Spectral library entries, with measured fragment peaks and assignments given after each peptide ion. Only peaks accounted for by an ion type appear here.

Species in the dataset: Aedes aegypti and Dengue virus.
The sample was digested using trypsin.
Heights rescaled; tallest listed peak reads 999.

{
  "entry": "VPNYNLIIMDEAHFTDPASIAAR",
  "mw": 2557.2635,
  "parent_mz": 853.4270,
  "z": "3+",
  "moz": [184.11, 197.13, 201.12, 209.10, 212.10, 228.13, 250.12, 278.11, 285.13, 311.17, 317.19, 341.22, 375.17, 391.20, 392.15, 446.24, 474.24, 489.21, 501.21, 505.24, 517.30, 584.29, 588.27, 593.30, 602.29, 673.37, 684.33, 685.40, 701.36, 715.37, 750.86, 797.42, 800.42, 814.44, 816.38, 820.40, 872.92, 901.47, 929.46, 986.00, 1043.03, 1048.54, 1124.56, 1181.59, 1185.60, 1256.64, 1385.69, 1500.71, 1631.75, 1744.82],
  "ab": [48, 74, 34, 48, 290, 28, 58, 85, 36, 71, 30, 57, 126, 51, 44, 57, 43, 111, 30, 58, 29, 31, 43, 110, 116, 44, 40, 999, 38, 71, 45, 29, 126, 45, 80, 41, 158, 330, 154, 65, 87, 369, 79, 68, 201, 68, 36, 61, 59, 70],
  "ann": ["int PN-CO", "b2", "int SI", "int AH", "int PN", "int NL", "int NY-CO", "int NY", "int HF", "b3", "y3", "int NLI", "int PNY", "int YNL", "int NYN", "a4", "b4", "int PNYN", "int HFTD", "int NYNL", "y5", "y11-H2O^2+", "b5", "y11^2+", "int PNYNL", "a6", "b6-NH3", "y7", "b6", "int PNYNLI", "y14^2+", "b7-NH3", "y8", "b7", "y15^2+", "b14-H2O^2+", "y16^2+", "y9", "y17^2+", "y18^2+", "y19^2+", "y10", "y20^2+", "y21^2+", "y11", "y12", "y13", "y14", "y15", "y16"]
}
Chance of being right: 99%